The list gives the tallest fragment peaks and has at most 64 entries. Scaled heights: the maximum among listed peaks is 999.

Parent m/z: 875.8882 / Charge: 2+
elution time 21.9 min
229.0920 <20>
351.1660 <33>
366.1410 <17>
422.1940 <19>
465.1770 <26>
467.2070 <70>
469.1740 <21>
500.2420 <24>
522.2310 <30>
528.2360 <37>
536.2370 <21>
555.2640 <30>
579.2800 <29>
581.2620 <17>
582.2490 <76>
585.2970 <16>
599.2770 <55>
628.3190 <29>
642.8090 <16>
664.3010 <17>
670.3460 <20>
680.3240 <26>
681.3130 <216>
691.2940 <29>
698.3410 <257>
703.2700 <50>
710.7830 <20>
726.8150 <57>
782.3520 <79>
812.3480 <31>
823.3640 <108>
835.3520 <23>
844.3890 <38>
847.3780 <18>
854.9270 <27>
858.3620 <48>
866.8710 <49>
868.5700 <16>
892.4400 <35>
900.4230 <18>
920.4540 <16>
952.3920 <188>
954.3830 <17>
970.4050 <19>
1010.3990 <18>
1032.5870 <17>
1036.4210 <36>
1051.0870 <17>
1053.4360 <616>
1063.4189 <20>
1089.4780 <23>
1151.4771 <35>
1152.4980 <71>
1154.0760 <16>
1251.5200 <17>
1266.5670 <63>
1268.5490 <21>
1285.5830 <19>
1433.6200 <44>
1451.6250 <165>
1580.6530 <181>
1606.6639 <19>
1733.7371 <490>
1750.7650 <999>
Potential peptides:
1. GLEANNVTEDELDGM(+15.99)K | confident
Mods: oxidation on M15; Calculated monoisotopic mass: 1749.7727 Da; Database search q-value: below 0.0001; From protein: Copper acquisition factor BIM1-like domain-containing protein (PDIGIT_LOCUS4944, A0A9W4XNT1); Protein positions: 121-136; Precursor neutral mass: 1749.762 Da; Order not shown by the fragments: A4-N5, D10-E11, G14-K16
Peak annotations:
internal NN	229.0920
y3	351.1660
y5	579.2800
b6-H2O	581.2620
b6-NH3	582.2490
b6	599.2770
a7	670.3460
b7-H2O	680.3240
b7-NH3	681.3130
y6-NH3	691.2940
b7	698.3410
y7	823.3640
y15++	847.3780
y8	952.3920
y9-NH3	1036.4210
y9	1053.4360
y10	1152.4980
y11	1266.5670
b12-NH3	1268.5490
b12	1285.5830
y13-H2O	1433.6200
y13	1451.6250
y14	1580.6530
parent	1750.7650

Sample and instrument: The specimen is from Periconia digitata. Recorded for this sample: strain: Y3 (CNCM I-4278); material: mycelium. Proteolytic enzyme: trypsin. Instrument used: timsTOF Pro.